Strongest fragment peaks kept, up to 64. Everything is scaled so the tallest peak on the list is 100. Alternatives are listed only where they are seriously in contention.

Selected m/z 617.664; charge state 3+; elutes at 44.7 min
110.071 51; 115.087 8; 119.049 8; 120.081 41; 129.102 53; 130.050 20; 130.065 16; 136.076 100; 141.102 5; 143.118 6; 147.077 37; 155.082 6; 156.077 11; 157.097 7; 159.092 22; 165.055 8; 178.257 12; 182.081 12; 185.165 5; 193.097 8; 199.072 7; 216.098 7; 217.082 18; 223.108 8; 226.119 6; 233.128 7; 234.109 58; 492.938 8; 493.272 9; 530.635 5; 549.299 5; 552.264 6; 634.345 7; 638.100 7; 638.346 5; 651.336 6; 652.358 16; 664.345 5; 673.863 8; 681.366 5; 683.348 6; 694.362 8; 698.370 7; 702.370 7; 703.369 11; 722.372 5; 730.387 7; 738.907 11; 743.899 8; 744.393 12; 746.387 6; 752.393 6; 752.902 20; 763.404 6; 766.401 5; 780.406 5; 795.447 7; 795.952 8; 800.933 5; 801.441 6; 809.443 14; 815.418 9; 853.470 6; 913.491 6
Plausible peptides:
#1 EARKLWEYKNSVISQ, 90%
Modifications: none
Formula: C83H131N23O25
Matched intensity: 43%
Bonds covered: 5 of 14
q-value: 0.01
Protein match: Leucine--tRNA ligase, mitochondrial (LARS2, Q15031)
Position in protein: 724-738
Measured neutral mass: 1849.970 Da
Fragment assignments:
- y1-NH3, 130.050
- imm(Y), 136.076
- y1, 147.077
- imm(W), 159.092
- y2-H2O, 216.098
- y2-NH3, 217.082
- y2, 234.109
- b10-NH3 2+, 651.336
- b11-H2O 2+, 694.362
- b11 2+, 703.369
- b12-H2O 2+, 743.899
- b12-NH3 2+, 744.393
- b12 2+, 752.902
- b13-NH3 2+, 800.933
- b13-NH3 2+ 13C, 801.441
- b13 2+, 809.443
- b7, 913.491

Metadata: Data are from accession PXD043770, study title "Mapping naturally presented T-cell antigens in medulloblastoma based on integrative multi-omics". The sample originates from Homo sapiens. Sample details: material: brain tumor tissue; clinical group: medulloblastoma; extract: HLA class II immunoprecipitation (Tü39 and L243). These peptides were analyzed without prior protease digestion. Peptides were fragmented with HCD and the spectra were recorded on Orbitrap Fusion Lumos.